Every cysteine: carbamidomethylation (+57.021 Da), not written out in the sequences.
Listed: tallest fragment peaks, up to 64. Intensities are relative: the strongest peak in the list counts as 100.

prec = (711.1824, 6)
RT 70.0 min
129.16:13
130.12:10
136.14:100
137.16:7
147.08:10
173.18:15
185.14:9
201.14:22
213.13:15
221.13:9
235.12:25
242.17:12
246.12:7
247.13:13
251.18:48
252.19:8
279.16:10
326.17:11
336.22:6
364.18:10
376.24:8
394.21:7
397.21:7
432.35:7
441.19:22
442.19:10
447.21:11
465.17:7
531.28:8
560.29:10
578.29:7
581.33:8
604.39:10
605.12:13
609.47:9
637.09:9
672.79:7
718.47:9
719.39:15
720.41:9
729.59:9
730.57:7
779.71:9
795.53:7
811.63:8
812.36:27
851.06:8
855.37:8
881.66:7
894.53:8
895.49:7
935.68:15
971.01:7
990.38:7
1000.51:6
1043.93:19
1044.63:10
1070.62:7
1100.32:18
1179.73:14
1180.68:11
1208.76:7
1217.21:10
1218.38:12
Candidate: AEYTLPDLDYDYGALEPHISGQINELHHSKHHATYVK
How sure: firm
Formula: C192H281N51O60
Precursor mass error: +0.1 ppm
Intensity explained: 42%
Order taken from the database: A1-E2, P6-E16, S20-E25, S29-K30, A33-Y35
Peak annotations: 129.16 y_1-H2O, 136.14 imm. Y, 147.08 y_1, 173.18 a_2, 201.14 b_2, 246.12 y_2, 336.22 a_3, 364.18 b_3, 447.21 b_4-H2O, 465.17 b_4, 560.29 b_5-H2O, 578.29 b_5, 581.33 y_5, 604.39 y_10^2+, 672.79 y_11^2+, 718.47 y_6, 729.59 y_12^2+, 779.71 y_20^3+, 851.06 y_14^2+ or b_15^2+, 855.37 y_7, 1043.93 y_18^2+, 1070.62 y_9, 1100.32 y_19^2+, 1217.21 y_21^2+

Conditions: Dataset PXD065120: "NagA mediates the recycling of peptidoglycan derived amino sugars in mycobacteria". The sample was taken from Mycolicibacterium smegmatis. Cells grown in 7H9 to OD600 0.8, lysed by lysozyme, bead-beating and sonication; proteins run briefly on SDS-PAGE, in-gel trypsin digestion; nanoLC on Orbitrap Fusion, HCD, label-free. Sample details: material: whole cells; medium: Middlebrook 7H9; time: mid-exponential phase (OD600 0.8); genotype: wild type. Proteolysis was carried out with trypsin. Acquisition was done on Orbitrap Fusion. MS2 resolution: low (0.5 m/z tolerance).